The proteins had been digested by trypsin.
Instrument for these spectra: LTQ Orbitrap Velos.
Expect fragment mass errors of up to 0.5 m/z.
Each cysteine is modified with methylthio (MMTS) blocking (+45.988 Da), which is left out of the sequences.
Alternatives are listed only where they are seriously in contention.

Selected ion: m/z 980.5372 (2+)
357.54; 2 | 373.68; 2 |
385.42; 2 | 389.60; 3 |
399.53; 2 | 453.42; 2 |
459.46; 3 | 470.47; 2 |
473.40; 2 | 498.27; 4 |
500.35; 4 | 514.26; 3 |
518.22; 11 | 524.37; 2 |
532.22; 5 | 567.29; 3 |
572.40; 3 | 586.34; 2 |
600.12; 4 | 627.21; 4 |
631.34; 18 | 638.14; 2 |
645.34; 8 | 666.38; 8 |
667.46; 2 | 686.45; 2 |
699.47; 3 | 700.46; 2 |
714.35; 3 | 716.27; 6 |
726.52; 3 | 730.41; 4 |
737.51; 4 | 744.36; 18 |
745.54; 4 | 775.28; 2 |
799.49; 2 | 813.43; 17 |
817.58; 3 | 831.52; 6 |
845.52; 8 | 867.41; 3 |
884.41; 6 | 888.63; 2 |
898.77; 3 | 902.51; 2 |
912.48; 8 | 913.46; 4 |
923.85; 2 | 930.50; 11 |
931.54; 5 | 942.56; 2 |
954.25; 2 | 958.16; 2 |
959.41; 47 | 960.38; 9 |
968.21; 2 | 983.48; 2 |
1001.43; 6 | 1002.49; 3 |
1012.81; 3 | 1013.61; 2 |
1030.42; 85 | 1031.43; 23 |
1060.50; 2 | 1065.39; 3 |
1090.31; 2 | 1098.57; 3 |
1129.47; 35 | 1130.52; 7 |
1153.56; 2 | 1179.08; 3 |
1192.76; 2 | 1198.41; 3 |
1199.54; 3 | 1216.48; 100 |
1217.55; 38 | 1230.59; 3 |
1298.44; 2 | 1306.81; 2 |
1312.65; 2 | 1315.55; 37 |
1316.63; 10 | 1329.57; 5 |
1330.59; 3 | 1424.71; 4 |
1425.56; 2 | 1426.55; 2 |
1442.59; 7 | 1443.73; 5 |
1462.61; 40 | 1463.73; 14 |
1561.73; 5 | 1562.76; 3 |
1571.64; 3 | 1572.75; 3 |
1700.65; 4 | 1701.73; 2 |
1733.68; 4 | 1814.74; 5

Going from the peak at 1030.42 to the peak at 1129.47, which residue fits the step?
Taking the difference yields 99.05, in agreement with valine (V), residue mass 99.07.

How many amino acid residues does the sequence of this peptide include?
Residues: 18.

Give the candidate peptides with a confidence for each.
IIGDVFVSVANDVIEELK
Posterior probability: 99%

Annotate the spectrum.
498.27 (b5); 518.22 (y4); 627.21 (b6-H2O); 631.34 (y5); 645.34 (b6); 716.27 (a7); 726.52 (b7-H2O); 730.41 (y6); 744.36 (b7); 745.54 (b7+i); 813.43 (b8-H2O); 831.52 (b8); 845.52 (y7); 867.41 (y16^2); 912.48 (b9-H2O); 913.46 (b9-H2O+i); 930.50 (b9); 931.54 (b9+i); 959.41 (y8); 960.38 (y8+i); 983.48 (b10-H2O); 1001.43 (b10); 1002.49 (b10+i); 1030.42 (y9); 1031.43 (y9+i); 1098.57 (b11-NH3); 1129.47 (y10); 1130.52 (y10+i); 1199.54 (y11-NH3); 1216.48 (y11); 1217.55 (y11+i); 1230.59 (b12); 1312.65 (b13-NH3); 1315.55 (y12); 1316.63 (y12+i); 1329.57 (b13); 1330.59 (b13+i); 1424.71 (b14-H2O); 1442.59 (b14); 1443.73 (b14+i); 1462.61 (y13); 1463.73 (y13+i); 1561.73 (y14); 1562.76 (y14+i); 1571.64 (b15); 1572.75 (b15+i); 1700.65 (b16); 1701.73 (b16+i); 1733.68 (y16)

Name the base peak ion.
The ion observed at m/z 1216.48 is y11. It represents the last 11 residues (SVANDVIEELK), charge 1+.

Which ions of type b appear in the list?
b5, b6, b7, b8, b9, b10, b12, b13, b14, b15 and b16.

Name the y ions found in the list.
y4, y5, y6, y7, y8, y9, y10, y11, y12, y13, y14 and y16.